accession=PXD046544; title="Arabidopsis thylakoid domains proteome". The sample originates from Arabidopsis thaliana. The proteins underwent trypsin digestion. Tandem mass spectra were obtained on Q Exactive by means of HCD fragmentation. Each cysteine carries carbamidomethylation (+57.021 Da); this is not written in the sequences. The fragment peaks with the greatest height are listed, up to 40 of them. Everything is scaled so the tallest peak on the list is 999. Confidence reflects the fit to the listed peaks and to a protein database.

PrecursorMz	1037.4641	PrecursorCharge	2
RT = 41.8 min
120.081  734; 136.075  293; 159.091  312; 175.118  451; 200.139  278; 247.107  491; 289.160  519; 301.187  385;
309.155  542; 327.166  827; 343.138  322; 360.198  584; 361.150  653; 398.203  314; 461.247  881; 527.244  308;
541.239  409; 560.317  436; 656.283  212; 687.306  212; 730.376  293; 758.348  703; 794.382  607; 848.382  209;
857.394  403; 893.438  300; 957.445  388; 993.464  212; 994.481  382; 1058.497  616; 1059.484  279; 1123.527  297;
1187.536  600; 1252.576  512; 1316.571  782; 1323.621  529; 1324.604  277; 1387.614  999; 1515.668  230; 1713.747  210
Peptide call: [+27.9949]-AFNPTQAEETYSM[+15.9949]VTANR [0.85] or another sequence or form [0.15]
Modifications: formylation on the N-terminus and oxidation on M13
Calculated monoisotopic mass: 2072.9109 Da
Error: +1.3 ppm
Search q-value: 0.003
Taxon: Arabidopsis thaliana
Observed mass: 2072.914 Da
Order not fixed by the main ion series: A1-F2, P4-T5, S12-M13
Fragment annotation:
- 120.081: imm. F
- 136.075: imm. Y
- 175.118: y1
- 247.107: b2
- 289.160: y2
- 309.155: PTQ-H2O internal
- 327.166: PTQ internal
- 343.138: b3-H2O
- 360.198: y3
- 361.150: b3
- 398.203: PTQA internal
- 461.247: y4
- 527.244: PTQAE internal
- 541.239: b5-H2O
- 560.317: y5
- 687.306: b6
- 758.348: b7
- 794.382: y7
- 848.382: y15-H2O^2+
- 857.394: y15^2+
- 957.445: y8
- 1058.497: y9
- 1187.536: y10
- 1252.576: y11-CH4SO
- 1316.571: y11
- 1323.621: y12-CH4SO
- 1387.614: y12
- 1515.668: y13
- 1713.747: y15